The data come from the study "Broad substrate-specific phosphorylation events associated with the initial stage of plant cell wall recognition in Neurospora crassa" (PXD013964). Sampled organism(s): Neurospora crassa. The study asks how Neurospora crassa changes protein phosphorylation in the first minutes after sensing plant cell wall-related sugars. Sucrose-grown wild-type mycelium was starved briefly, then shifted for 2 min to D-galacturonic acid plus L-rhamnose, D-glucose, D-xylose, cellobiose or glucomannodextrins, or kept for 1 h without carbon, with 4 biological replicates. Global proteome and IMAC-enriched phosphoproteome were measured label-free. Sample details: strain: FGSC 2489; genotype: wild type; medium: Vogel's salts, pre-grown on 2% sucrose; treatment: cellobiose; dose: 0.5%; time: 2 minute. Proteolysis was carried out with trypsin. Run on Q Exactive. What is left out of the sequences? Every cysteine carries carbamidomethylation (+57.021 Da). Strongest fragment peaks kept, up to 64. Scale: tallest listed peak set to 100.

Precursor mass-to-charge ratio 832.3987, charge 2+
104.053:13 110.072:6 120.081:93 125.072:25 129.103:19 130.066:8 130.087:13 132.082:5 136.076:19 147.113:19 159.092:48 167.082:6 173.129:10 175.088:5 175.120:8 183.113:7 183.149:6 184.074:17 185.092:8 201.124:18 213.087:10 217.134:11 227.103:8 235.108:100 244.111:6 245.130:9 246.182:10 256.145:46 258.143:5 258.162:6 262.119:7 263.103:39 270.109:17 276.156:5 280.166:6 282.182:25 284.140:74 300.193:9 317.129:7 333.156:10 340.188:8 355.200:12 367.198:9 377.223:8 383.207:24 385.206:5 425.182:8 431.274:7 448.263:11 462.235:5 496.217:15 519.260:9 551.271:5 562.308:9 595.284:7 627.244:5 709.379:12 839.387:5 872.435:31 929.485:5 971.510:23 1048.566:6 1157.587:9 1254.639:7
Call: DFFPWVYFNAMVK
Confidence in the match: almost certain, 99%
Mods: none; Chemical formula: C84H110N16O18S; Cleavages seen: 11 of 12; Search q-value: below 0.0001; Neutral mass: 1662.783 Da
What each peak is:
  235.108 a2
  120.081 Imm-F
  284.140 PW internal
  159.092 Imm-W
  256.145 PW-28 internal
  263.103 b2
  872.435 y7
  383.207 PWV internal
  971.510 y8
  147.113 y1
  136.076 Imm-Y
  129.103 y1-18
  104.053 Imm-M
  130.087 y1-17
  709.379 y6
  217.134 FP-28 internal
  448.263 y4
  333.156 FNA internal
  246.182 y2
  1157.587 y9
  562.308 y5
  245.130 FP internal
  377.223 y3
  425.182 YFN internal
  317.129 NAM internal
  1254.639 y10
  262.119 FN internal